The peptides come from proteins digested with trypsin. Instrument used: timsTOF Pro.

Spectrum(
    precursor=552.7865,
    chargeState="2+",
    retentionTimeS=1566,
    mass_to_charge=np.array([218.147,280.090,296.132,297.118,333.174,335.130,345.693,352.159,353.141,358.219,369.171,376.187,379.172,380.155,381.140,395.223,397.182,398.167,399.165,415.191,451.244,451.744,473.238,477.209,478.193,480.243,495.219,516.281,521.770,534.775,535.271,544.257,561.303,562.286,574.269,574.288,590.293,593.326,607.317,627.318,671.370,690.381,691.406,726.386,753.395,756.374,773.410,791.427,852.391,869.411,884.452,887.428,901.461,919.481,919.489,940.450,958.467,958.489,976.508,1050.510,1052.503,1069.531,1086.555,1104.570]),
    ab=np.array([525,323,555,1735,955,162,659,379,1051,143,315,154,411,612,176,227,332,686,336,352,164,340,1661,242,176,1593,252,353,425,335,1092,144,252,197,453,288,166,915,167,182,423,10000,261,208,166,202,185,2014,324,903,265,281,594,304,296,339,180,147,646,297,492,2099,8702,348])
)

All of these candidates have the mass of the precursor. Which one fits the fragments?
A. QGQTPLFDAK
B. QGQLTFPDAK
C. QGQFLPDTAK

The answer is A.

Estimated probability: 99%
Fragment assignments:
y_6 690.381
y_7 791.427
b_3-NH3 297.118
int PLFD 473.238
y_4 480.243
y_3 333.174
y_5 593.326
b_8-H2O 869.411
b_4-NH3 398.167
y_6 2+ 345.693
y_9 976.508
y_8-H2O 901.461
b_3-H2O 296.132
y_2 218.147
b_4 415.191
prec 1104.570
b_9-H2O 940.450
b_4-H2O 397.182
y_8 919.489
b_8 887.428
b_5-NH3 495.219
y_7-H2O 773.410
b_9 958.467
b_6-H2O 607.317
y_8-H2O 2+ 451.244
int LFD 376.187
y_9-H2O 958.489